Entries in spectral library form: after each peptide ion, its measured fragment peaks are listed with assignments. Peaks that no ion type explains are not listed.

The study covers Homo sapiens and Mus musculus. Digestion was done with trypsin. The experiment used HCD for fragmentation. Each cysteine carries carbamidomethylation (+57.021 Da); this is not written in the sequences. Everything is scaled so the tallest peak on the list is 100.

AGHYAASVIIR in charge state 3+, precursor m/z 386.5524
110.07	42	Imm-H
112.09	10	Imm-R-NH3
136.08	24	Imm-Y
158.09	15	y(1)-NH3
167.09	6	internal GH-CO
175.12	86	y(1)
195.09	7	internal GH
199.18	24	internal II-CO
227.18	10	internal II
248.11	7	b(3)-H2O
266.12	36	b(3)
271.18	27	y(2)-NH3
288.20	63	y(2)
301.13	6	internal HY
358.15	8	internal GHY
401.19	10	a(4)
401.29	100	y(3)
429.19	23	b(4)
472.23	7	a(5)
500.23	20	b(5)
500.35	20	y(4)
571.26	11	b(6)
587.39	16	y(5)
640.28	9	b(7)-H2O
658.29	6	b(7)
658.42	6	y(6)
Posterior probability: 0.99